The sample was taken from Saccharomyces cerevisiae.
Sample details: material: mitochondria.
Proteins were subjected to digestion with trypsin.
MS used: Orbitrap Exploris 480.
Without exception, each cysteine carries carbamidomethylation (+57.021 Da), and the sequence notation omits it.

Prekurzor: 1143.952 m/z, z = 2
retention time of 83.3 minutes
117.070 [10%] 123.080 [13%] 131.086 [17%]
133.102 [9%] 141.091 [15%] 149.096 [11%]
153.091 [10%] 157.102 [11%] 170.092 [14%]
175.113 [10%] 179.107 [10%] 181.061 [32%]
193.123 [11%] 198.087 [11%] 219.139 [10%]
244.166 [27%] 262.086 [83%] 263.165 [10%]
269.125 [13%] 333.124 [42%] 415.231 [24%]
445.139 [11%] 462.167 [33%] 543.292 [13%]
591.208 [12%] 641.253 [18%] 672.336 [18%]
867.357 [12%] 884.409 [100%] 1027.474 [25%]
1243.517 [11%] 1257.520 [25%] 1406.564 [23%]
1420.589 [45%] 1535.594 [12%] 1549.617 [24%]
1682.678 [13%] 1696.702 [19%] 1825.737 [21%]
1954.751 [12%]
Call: none found
Measured neutral mass: 2285.889 Da